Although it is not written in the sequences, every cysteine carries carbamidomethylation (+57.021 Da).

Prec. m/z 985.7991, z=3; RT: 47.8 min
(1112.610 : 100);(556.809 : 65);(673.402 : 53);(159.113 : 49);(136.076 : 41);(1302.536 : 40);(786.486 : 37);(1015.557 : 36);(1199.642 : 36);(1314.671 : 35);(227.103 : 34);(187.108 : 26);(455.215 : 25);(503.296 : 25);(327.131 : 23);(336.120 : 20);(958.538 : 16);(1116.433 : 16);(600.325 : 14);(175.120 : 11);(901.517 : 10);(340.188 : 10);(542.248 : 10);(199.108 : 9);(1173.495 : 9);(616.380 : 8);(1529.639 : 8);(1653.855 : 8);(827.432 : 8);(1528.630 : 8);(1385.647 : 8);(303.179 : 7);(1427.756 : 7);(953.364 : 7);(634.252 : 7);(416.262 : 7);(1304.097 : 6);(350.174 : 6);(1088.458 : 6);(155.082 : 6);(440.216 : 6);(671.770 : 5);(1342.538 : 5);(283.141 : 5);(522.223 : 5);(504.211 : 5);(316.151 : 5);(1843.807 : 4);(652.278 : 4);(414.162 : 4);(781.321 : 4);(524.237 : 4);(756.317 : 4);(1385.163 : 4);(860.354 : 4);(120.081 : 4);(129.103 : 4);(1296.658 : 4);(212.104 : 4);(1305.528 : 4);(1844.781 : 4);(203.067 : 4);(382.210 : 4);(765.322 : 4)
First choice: SVYGDFSCKEEPEIDSPGGDIGLSLQR (confidence 0.99)
Monoisotopic mass: 2954.3604 Da
Mass error: +5.1 ppm
Share of listed intensity explained: 88%
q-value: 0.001
Source protein: Interferon regulatory factor 1 (IRF1, P10914)
Stretches of unproven order: S1-V2, G4-D5, F6-S7, C8-E10, P12-E13
Ion assignments:
1112.610	y11
556.809	y11(2+)
673.402	y6
159.113	a2
136.076	Y immonium
1302.536	b11
786.486	y7
1015.557	y10
1199.642	y12
1314.671	y13
227.103	int(EP)
187.108	b2
455.215	int(PEID)
503.296	y4
327.131	int(PGGD)
336.120	int(YGD)
958.538	y9
600.325	y12(2+)
175.120	y1
901.517	y8
340.188	int(PEI)
542.248	int(PEIDS)
199.108	int(EP-CO)
1173.495	b10
616.380	y5
1529.639	b13+i
1653.855	y16
827.432	y16(2+)
1528.630	b13
303.179	y2
1427.756	y14
416.262	y3
350.174	b3
155.082	int(PG)
440.216	int(PGGDI)
522.223	b5
504.211	b5-H2O
316.151	int(IDS)
756.317	b7
120.081	F immonium
1296.658	y13-H2O
212.104	int(PGG)
203.067	int(DS)

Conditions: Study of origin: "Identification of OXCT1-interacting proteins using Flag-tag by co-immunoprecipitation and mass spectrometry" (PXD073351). Biological source: Homo sapiens. Sample details: strain: Huh7; material: cells; extract: Flag immunoprecipitate, in-gel trypsin digest. Proteolytic enzyme: trypsin. Precursors were fragmented using HCD; instrument: Q Exactive HF-X.